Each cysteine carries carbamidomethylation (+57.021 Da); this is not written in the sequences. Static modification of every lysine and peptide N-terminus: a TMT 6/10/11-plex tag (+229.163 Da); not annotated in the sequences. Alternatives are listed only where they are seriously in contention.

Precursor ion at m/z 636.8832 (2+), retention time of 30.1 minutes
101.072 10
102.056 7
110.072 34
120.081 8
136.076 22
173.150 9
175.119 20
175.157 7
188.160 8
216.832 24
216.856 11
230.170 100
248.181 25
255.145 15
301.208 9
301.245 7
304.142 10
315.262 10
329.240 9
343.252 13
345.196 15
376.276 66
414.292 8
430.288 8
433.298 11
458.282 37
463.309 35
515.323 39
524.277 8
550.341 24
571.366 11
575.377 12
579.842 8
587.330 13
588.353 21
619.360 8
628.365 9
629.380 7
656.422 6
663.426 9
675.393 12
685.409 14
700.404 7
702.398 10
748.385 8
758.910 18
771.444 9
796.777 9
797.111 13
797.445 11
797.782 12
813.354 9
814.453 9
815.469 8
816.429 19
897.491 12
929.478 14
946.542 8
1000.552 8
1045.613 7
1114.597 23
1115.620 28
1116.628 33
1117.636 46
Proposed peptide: DIINPDK 95%
Molecular formula: C51[13C]8H99N11[15N]2O17
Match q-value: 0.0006
Measured neutral mass: 1271.752 Da
Annotated peaks: 230.170 intact tag, 345.196 b1, 376.276 y1, 430.288 a2, 458.282 b2, 571.366 b3, 588.353 y3, 628.365 prec-NH3(2+), 685.409 b4, 702.398 y4, 897.491 b6

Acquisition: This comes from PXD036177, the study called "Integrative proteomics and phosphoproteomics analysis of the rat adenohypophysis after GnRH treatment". The material is from Rattus norvegicus. Recorded for this sample: material: adenohypophysis; multiplexed conditions: negative control and GnRH (gonadorelin) treated. Enzymatic digestion was performed using trypsin. Instrument: Q Exactive HF (fragmentation by HCD).